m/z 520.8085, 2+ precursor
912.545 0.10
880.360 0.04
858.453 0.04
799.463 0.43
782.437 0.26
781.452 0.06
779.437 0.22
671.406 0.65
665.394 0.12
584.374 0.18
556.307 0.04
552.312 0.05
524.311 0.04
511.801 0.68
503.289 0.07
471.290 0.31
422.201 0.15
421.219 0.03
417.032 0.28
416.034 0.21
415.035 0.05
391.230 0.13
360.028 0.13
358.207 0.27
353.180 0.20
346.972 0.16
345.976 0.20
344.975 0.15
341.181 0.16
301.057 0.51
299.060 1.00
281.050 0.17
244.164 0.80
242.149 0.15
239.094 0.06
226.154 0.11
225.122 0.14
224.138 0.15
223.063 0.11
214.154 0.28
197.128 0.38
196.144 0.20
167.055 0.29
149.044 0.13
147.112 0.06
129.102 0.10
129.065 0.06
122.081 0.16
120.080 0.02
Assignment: QLQSLLNPK (prob. 99%)
Theoretical neutral mass: 1039.6026 Da | Precursor error: -0.1 ppm | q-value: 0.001 | Protein match: Uncharacterized protein (SS50377_17971, V6LFD5) | Location: 16-24 | Taxon: Spironucleus salmonicida
Fragment assignments:
912.545 0.10 = y8
880.360 0.04 = ?
858.453 0.04 = ?
799.463 0.43 = y7
782.437 0.26 = y7-NH3
781.452 0.06 = y7-H2O
779.437 0.22 = b7-H2O
671.406 0.65 = y6
665.394 0.12 = b6-H2O
584.374 0.18 = y5
556.307 0.04 = ?
552.312 0.05 = b5-H2O
524.311 0.04 = ?
511.801 0.68 = precursor-H2O++
503.289 0.07 = ?
471.290 0.31 = y4
422.201 0.15 = ?
421.219 0.03 = ?
417.032 0.28 = ?
416.034 0.21 = ?
415.035 0.05 = ?
391.230 0.13 = y7-H2O++
360.028 0.13 = ?
358.207 0.27 = y3
353.180 0.20 = b3-NH3
346.972 0.16 = ?
345.976 0.20 = ?
344.975 0.15 = ?
341.181 0.16 = y3-NH3
301.057 0.51 = ?
299.060 1.00 = ?
281.050 0.17 = ?
244.164 0.80 = y2
242.149 0.15 = b2
239.094 0.06 = ?
226.154 0.11 = y2-H2O
225.122 0.14 = b2-NH3
224.138 0.15 = b2-H2O
223.063 0.11 = ?
214.154 0.28 = a2
197.128 0.38 = ?
196.144 0.20 = ?
167.055 0.29 = ?
149.044 0.13 = ?
147.112 0.06 = y1
129.102 0.10 = y1-H2O
129.065 0.06 = ?
122.081 0.16 = ?
120.080 0.02 = ?

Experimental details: Organism: Spironucleus salmonicida. Sample details: extract: native anti-HA co-immunoprecipitation eluate. Digestion enzyme: trypsin. The instrument in this experiment was Orbitrap Fusion Lumos.